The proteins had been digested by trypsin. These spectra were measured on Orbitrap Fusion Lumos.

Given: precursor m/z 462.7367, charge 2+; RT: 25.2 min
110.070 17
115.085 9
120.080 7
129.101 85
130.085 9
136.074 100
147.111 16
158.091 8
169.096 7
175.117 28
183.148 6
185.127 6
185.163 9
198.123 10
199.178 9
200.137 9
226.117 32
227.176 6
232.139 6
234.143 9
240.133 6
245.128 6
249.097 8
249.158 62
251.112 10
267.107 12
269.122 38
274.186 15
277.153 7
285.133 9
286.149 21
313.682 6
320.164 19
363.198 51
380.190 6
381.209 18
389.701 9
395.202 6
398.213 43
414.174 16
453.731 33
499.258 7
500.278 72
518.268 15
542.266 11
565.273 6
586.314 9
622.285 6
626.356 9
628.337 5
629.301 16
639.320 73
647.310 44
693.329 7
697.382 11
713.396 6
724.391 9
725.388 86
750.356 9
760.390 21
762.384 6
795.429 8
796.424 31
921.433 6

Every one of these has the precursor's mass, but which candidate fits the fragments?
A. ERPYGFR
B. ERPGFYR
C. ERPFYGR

Best fit: C

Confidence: 0.99
Ion assignments: {"175.12": "y1", "232.14": "y2", "395.20": "y3", "542.27": "y4", "639.32": "y5", "320.16": "y5^2", "398.21": "y6^2", "286.15": "b2", "693.33": "b5", "750.36": "b6", "158.09": "y1-17", "389.70": "y6-17^2", "269.12": "b2-17", "453.73": "precursor-18^2", "120.08": "Imm-F", "136.07": "Imm-Y"}
Apparently also in the isolation window: YIEHFSK (2+), giving y1 147.11, y2 234.14, b2 277.15, y3 381.21, y4 518.27, y5 647.31, y6 760.39